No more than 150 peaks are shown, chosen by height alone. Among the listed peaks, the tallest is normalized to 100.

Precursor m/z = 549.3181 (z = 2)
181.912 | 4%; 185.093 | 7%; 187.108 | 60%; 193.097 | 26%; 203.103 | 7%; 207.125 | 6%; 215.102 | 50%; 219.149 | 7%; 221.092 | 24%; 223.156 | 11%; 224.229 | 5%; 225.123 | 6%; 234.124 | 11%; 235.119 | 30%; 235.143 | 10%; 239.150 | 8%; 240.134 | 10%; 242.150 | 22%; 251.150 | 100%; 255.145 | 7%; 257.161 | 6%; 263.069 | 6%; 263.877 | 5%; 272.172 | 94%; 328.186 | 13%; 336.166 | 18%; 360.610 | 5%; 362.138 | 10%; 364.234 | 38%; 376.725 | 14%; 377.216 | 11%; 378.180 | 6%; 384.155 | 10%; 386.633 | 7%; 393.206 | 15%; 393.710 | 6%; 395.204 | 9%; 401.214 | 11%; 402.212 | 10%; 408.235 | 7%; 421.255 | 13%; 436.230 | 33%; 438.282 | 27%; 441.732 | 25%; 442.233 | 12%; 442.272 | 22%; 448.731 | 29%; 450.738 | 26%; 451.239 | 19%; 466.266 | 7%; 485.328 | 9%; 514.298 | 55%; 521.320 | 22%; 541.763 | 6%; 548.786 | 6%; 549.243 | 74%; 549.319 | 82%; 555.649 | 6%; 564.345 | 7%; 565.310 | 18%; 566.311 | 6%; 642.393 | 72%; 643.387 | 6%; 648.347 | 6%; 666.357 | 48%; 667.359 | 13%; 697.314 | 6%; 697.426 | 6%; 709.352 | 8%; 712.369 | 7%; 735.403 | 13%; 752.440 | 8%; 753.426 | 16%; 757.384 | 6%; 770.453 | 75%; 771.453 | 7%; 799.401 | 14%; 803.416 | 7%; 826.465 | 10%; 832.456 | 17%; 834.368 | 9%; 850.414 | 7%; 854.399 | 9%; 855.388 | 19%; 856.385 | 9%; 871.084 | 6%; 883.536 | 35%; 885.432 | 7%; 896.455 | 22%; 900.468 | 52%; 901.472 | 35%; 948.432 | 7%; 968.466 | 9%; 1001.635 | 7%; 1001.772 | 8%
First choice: DVIQKIEPR
Match probability: 0.99
Next best: n/a
Formula: C48H84N14O15
Calculated mass: 1096.6241 Da
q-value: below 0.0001
Protein: Ribosome-recycling factor (frr, Q8KC49)
Location: 5-13
Protein's organism: Chlorobaculum tepidum
Measured neutral mass: 1096.622 Da
Interpreted peaks: 272.172 y2, 549.319 p^2+, 770.453 y6, 642.393 y5, 187.108 a2, 514.298 y4, 215.102 b2, 883.536 y7, 442.272 y7^2+, 753.426 y6-NH3, 376.725 y6-H2O^2+, 328.186 b3, 401.214 y3, 377.216 y6-NH3^2+, 826.465 b7, 752.440 y6-H2O, 771.453 y6 isotope, 255.145 y2-NH3, 697.426 b6
Another precursor seems to contribute: TTPSM(ox)VAFTK (2+), giving 203.103 b2, 466.266 y4, 712.369 y6, 799.401 y7, 896.455 y8

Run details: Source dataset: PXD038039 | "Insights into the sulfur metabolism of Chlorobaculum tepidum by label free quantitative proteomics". organism=Chlorobaculum tepidum TLS. Recorded for this sample: material: whole cell lysate; time: 40 hours post incubation. Enzyme: trypsin. Dissociation method: HCD.